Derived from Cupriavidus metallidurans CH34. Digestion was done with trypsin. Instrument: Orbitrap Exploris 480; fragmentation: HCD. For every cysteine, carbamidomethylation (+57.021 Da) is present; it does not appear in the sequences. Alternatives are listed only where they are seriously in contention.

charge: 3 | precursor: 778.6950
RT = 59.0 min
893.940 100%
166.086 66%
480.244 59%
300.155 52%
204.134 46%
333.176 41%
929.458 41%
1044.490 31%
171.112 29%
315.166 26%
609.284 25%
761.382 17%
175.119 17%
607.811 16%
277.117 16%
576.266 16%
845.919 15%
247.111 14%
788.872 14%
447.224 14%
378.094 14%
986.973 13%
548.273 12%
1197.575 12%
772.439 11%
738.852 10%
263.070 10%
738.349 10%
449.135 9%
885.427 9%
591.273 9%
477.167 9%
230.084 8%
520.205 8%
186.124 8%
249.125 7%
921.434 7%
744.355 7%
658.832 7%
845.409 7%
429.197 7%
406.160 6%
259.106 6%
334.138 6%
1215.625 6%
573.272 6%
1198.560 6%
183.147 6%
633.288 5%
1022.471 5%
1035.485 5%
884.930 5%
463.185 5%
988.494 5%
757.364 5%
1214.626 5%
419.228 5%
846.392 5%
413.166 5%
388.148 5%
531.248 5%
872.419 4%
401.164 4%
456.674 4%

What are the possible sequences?
VM[Oxidation]DDAPLTCTPETDVNEVRR
Confidence: 99%

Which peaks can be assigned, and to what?
175.119	y1+
247.111	b2+
378.094	internal-M[Oxidation]DD
413.166	b4-CH4SO+
429.197	internal-TPET
449.135	internal-M[Oxidation]DDA
477.167	b4+
573.272	internal-PLTCT
607.811	y10++
738.349	y12++
738.852	y12++ isotope
757.364	p-CH4SO+++
772.439	y6+
788.872	y13++
845.409	y14++
884.930	y15-H2O++
885.427	y15-NH3++
893.940	y15++
929.458	y16++
986.973	y17++
1035.485	y18-H2O++
1044.490	y18++
1197.575	y10-NH3+

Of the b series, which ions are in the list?
b2 and b4.

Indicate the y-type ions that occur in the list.
y1, y6, y10, y12, y13, y14, y15, y16, y17 and y18.

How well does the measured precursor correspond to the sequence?
m/z calculated: 778.6949. Resulting error: +0.2 ppm.

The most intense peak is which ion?
For m/z 893.940, the assignment is y15++: the last 15 residues (PLTCTPETDVNEVRR), charge 2+.